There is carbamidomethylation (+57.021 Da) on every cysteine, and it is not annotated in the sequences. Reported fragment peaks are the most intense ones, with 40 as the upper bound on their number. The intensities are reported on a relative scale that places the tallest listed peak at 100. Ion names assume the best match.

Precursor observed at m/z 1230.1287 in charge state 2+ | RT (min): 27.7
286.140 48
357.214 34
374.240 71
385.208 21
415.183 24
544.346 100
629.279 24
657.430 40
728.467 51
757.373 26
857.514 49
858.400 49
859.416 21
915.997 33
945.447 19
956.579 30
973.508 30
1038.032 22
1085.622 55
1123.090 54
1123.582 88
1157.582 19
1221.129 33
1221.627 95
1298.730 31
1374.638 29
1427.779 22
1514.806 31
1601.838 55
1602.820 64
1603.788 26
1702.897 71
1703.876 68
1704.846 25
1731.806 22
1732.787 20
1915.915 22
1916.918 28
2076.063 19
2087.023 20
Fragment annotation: 374.240 -> y(3) +NLK, 544.346 -> y(5) +GI, 657.430 -> y(6) +L, 728.467 -> y(7) +A, 857.514 -> y(8) +E, 956.579 -> y(9) +V, 1085.622 -> y(10) +E, 1298.730 -> y(12) +NV, 1427.779 -> y(13) +E, 1514.806 -> y(14) +S, 1601.838 -> y(15) +S, 1702.897 -> y(16) +T, 915.997 -> y(17)^2 +K, 973.508 -> y(18)^2 +D, 1038.032 -> y(19)^2 +E, 1123.090 -> y(21)^2 +AV, 286.140 -> b(3) +VDA, 385.208 -> b(4) +V, 629.279 -> b(6) +ED, 757.373 -> b(7) +K, 945.447 -> b(9) +TS, 1374.638 -> b(13), 1731.806 -> b(16) +EVE, 1915.915 -> b(18) +AL, 357.214 -> y(3)-NH3, 1221.129 -> precursor-H2O^2, 1221.627 -> precursor-NH3^2, 415.183 -> int DAVE, 1123.582 -> y(21)^2 M+1, 1916.918 -> b(18) M+1
Putative peptide: VDAVEDKTSSENVEVEALGINLK (99%)
PTMs: none | Calculated mass: 2458.2439 Da | Error: -0.4 ppm | Matched intensity: 79% | Precursor neutral mass: 2458.243 Da | Residues whose order the peaks leave open: V1-D2, N12-V13, G19-I20, N21-K23

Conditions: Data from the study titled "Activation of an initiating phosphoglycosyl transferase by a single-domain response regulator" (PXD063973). The sample was prepared from Myxococcus xanthus DK 1622. Sample details: strain: DK1622 background; material: cells. Protein cleavage by trypsin. Spectra were recorded on Orbitrap Exploris 480 using HCD fragmentation.